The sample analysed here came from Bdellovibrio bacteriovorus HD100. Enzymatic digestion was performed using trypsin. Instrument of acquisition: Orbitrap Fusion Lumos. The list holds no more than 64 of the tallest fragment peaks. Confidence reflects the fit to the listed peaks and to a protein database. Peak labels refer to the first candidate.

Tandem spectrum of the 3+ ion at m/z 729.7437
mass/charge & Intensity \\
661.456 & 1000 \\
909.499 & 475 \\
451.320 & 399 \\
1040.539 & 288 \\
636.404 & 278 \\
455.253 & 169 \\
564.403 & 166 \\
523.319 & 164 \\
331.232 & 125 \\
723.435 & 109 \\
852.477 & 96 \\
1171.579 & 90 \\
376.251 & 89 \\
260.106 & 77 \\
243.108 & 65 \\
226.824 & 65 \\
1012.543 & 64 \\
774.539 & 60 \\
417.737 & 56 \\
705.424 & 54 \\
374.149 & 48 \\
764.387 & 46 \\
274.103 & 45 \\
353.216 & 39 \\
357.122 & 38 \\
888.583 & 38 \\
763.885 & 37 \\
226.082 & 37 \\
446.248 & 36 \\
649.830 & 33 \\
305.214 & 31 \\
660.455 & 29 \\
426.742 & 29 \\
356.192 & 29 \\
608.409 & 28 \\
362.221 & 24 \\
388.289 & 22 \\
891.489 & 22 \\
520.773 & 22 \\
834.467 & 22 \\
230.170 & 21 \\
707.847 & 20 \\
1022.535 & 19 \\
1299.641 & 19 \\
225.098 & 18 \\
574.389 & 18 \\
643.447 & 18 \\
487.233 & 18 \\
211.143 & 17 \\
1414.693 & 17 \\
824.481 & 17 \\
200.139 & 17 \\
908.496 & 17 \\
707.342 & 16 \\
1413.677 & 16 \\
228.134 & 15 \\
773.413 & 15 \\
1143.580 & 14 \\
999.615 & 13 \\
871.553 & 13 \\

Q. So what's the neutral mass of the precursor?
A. 2186.209 Da = 3 × (m/z − 1.00728).

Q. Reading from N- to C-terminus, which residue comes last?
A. Residue: lysine (K).

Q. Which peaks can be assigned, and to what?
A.
661.456 → y3
909.499 → b6
451.320 → y1
1040.539 → b7
636.404 → b3
564.403 → y2
523.319 → b2
331.232 → y3^2
723.435 → b4
852.477 → b5
1171.579 → b8
376.251 → b1
260.106 → int. MQ
243.108 → int. QN
1012.543 → a7
774.539 → y4
705.424 → b4-H2O
374.149 → int. MQN
274.103 → int. SEG
888.583 → y5
305.214 → whole tag
356.192 → int. QNL
608.409 → a3
891.489 → b6-H2O
834.467 → b5-H2O
1022.535 → b7-H2O
1299.641 → b9
643.447 → y3-H2O
487.233 → int. MQNL
211.143 → int. LP
1414.693 → b10 13C
824.481 → a5
200.139 → int. NL-CO
1413.677 → b10
228.134 → int. NL
1143.580 → a8
999.615 → y6-NH3
871.553 → y5-NH3

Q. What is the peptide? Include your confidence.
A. (+304.21)-AFISEGMMQNLPLK(+304.21) (confident, 99%)

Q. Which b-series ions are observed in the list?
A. b1, b2, b3, b4, b5, b6, b7, b8, b9 and b10.

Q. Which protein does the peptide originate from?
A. Histidine--tRNA ligase (hisS, P60913), residues 91 to 104.

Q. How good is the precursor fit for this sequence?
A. +0.2 ppm, based on a calculated m/z of 729.7436.

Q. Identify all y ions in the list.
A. y1, y2, y3, y4 and y5.